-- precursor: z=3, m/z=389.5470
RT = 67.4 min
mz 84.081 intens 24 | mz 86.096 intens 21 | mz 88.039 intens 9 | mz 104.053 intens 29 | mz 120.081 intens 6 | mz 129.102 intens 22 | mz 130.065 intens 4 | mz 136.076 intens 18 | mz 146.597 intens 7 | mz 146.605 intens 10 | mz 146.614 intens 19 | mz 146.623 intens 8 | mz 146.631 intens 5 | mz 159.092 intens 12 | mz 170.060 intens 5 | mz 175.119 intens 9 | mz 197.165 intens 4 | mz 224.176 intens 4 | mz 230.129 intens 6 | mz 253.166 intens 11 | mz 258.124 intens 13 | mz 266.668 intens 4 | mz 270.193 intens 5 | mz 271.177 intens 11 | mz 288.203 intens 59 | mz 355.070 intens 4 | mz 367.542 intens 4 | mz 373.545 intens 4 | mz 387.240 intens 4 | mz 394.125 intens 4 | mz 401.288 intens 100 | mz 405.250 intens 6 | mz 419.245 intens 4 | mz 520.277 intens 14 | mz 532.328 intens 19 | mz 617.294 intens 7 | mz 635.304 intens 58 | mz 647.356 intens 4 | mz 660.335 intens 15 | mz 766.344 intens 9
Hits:
#1 KLYDDMIRL	high
Modifications: none; Molecular formula: C52H87N13O15S; Theoretical neutral mass: 1165.6165 Da; Share of listed intensity explained: 70%; Bonds covered: 5 of 8; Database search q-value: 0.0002; Measured neutral mass: 1165.619 Da; Residues whose order the peaks leave open: K1-Y3, R8-L9
Interpreted peaks:
  401.288 y3+
  288.203 y2+
  635.304 b5+
  104.053 imm(M)
  84.081 imm(K-NH3)
  86.096 imm(L/I)
  532.328 y4+
  136.076 imm(Y)
  520.277 b4+
  271.177 y2-NH3+
  88.039 imm(D)
  766.344 b6+
  617.294 b5-H2O+
  405.250 b3+
  270.193 y2-H2O+
  647.356 y5+
  394.125 YDD internal
  266.668 y4++
  387.240 b3-H2O+
  224.176 b2-H2O+

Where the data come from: Species of origin: Homo sapiens. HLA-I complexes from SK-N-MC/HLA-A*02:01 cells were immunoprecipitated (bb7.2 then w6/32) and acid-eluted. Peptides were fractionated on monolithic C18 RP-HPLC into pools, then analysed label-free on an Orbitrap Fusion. Recorded for this sample: run type: fraction series; strain: SK-N-MC expressing HLA-A*02:01; material: cells; health: Ewing sarcoma; treatment: interferon gamma; dose: 100 IU/mL; time: 24 h; extract: HLA class I peptides (bb7.2 immunoprecipitation); fraction: 5. Take into account that no protease digestion was applied to these peptides. Note that the data were acquired on Orbitrap Fusion with HCD fragmentation.